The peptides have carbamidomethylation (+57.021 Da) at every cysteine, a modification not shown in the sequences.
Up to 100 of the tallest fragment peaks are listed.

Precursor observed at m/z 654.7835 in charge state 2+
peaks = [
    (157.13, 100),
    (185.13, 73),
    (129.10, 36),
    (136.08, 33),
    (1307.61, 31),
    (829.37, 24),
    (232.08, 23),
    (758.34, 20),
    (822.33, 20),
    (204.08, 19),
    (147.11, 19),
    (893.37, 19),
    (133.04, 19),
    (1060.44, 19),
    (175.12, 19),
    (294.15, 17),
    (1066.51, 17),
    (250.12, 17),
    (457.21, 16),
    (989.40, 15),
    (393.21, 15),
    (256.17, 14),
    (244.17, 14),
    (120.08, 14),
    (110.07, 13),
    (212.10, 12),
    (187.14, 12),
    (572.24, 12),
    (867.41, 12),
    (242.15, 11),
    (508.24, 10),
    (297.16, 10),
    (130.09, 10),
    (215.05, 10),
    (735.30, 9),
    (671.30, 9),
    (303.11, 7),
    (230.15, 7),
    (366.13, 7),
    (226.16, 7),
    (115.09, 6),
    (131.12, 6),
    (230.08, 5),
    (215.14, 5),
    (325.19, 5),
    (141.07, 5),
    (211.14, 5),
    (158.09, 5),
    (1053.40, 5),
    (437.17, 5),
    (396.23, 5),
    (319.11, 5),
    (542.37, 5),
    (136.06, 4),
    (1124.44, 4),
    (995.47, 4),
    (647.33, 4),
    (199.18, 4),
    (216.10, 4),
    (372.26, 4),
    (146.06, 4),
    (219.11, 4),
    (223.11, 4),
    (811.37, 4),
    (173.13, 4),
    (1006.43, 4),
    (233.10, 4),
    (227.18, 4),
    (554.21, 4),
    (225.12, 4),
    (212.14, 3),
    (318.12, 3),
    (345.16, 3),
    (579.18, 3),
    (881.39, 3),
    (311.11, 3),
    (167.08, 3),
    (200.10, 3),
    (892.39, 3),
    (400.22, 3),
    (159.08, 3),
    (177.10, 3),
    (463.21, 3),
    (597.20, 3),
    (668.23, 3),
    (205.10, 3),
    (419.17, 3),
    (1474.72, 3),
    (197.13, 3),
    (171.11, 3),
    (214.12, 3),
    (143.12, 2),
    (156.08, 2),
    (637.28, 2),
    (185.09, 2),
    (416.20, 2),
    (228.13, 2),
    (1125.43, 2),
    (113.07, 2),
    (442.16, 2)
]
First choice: ALACASYDYM(+15.99)K
Posterior probability: 0.99
Formula: C56H85N13O19S2 | Calculated mass: 1307.5526 Da | Mass error: -0.1 ppm | Share of listed intensity explained: 57% | Cleavages seen: 9 of 10 | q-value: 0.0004 | Neutral mass: 1307.552 Da
Assignments:
ion	m/z
y1-H2O	129.10
y1-NH3	130.09
Imm-C(cam)	133.04
Imm-Y	136.08
y1	147.11
a2	157.13
b2	185.13
y2-CH4SO	230.15
b3	256.17
y2	294.15
int ACA	303.11
int CAS	319.11
int LAC	345.16
int SYD	366.13
y3-CH4SO	393.21
b4	416.20
int ASYD	437.17
int YDY	442.16
y3	457.21
y4-CH4SO	508.24
y9-NH3++	554.21
y4	572.24
y5-CH4SO	671.30
y5	735.30
y6-CH4SO	758.34
y6	822.33
y7-CH4SO	829.37
y7	893.37
y8-CH4SO	989.40
y8	1053.40
y9-CH4SO	1060.44
y9	1124.44

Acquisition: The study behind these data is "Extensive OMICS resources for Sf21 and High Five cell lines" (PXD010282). Species in the dataset: Spodoptera frugiperda and Trichoplusia ni. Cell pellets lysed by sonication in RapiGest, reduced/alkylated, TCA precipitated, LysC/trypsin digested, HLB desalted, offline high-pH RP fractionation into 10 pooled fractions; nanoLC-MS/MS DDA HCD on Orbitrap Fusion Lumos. Recorded for this sample: strain: Sf21; material: cells; extract: tryptic peptides, high pH reversed-phase prefractionated; method: MaxQuant Andromeda peak list, HCD FTMS. The protease here was trypsin. Where isotope peaks gave a fragment's charge, it was converted to its singly charged m/z.